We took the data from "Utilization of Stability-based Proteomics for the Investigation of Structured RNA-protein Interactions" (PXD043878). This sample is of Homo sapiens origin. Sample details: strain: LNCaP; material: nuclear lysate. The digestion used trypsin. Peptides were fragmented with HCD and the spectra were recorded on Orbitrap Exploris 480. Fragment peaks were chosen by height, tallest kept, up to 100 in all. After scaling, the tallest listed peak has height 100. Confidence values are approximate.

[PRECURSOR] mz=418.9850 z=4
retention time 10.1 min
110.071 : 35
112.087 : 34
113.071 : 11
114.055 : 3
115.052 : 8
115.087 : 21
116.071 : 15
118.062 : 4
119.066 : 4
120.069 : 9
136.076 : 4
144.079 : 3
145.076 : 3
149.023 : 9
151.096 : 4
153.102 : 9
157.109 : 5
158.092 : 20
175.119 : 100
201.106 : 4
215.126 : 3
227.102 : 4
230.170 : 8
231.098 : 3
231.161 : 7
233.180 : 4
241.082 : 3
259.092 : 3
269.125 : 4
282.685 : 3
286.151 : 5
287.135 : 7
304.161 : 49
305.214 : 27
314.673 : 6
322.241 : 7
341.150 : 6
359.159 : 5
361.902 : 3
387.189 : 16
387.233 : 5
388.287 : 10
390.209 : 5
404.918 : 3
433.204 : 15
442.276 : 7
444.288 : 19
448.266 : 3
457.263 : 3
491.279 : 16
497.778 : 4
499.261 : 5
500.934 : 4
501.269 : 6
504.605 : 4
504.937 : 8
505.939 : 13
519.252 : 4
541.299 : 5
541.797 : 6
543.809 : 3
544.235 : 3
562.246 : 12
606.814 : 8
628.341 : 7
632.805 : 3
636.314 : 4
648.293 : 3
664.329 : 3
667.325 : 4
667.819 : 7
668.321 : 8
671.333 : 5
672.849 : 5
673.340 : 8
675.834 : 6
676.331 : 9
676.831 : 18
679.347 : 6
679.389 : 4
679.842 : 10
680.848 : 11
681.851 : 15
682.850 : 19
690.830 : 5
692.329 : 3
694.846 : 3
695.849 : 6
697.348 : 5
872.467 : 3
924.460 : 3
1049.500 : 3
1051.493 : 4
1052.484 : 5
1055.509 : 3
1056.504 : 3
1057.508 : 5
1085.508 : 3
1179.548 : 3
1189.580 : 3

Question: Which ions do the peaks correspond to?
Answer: {"y1": 175.119, "y2": 304.161, "y3": 433.204, "y4": 562.246, "y5²⁺": 497.778, "y6²⁺": 541.299, "y7²⁺": 606.814, "b1²⁺": 231.161, "b3": 679.389, "b6³⁺": 457.263, "y1-H2O": 157.109, "y1-NH3": 158.092, "y2-H2O": 286.151, "y2-NH3": 287.135, "y4-H2O": 544.235, "R-NH3 immonium": 112.087, "tag ion": 305.214, "y6²⁺ M+1": 541.797}

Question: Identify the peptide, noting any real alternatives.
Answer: [TMTpro]-RMSK[TMTpro]EEER (0.99)

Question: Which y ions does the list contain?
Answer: y1, y2, y3, y4, y5, y6 and y7.

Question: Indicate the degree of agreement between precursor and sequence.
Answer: Using the theoretical m/z of 418.9879, one obtains an error of -6.8 ppm.